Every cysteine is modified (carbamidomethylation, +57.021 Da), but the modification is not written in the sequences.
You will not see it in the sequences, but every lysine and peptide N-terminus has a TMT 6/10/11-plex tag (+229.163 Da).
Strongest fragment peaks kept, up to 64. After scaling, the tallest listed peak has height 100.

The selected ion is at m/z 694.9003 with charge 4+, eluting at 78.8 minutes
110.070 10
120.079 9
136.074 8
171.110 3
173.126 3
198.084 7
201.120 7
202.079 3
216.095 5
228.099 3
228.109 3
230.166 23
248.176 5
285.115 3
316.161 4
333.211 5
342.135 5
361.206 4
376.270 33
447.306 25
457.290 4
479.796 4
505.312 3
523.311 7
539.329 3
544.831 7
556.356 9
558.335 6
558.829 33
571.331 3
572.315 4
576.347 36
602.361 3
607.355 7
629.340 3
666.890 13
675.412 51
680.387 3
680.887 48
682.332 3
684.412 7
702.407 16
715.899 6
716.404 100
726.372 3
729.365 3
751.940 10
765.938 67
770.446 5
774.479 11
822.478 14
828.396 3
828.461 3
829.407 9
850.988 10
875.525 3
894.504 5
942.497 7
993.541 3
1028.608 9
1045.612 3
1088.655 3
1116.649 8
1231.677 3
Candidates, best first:
  ELKESAPFAVIGSNTVVEAK [0.99]
Modifications: only the fixed ones
Monoisotopic mass: 2775.5991 Da
Precursor mass error: -9.7 ppm
Share of listed intensity explained: 74%
Neutral mass: 2775.572 Da
Residues the ladder does not order: E1-E4
Peaks accounted for: b9++ = 716.40 | b10++ = 765.94 | y4 = 675.41 | b8++ = 680.89 | y3 = 576.35 | y1 = 376.27 | b6++ = 558.83 | y2 = 447.31 | cleaved tag = 230.17 | b11++ = 822.48 | y5 = 774.48 | b12++ = 850.99 | Imm-F = 120.08 | b6 = 1116.65 | int(NT-H2O) = 198.08 | b7++ = 607.36 | b5++ = 523.31 | int(TV) = 201.12 | y3-H2O = 558.34 | int(NT) = 216.10 | b13++ = 894.50 | int(APF) = 316.16 | b4++ = 479.80 | int(AV) = 171.11 | b5 = 1045.61 | y6 = 875.53 | int(TV-CO) = 173.13 | a6 = 1088.66 | int(SN) = 202.08 | b15-NH3++ = 993.54

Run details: Sample origin: Mus musculus. Peptides were generated by digestion with trypsin. The measurements used Orbitrap Exploris 240 as the mass spectrometer and HCD for fragmentation.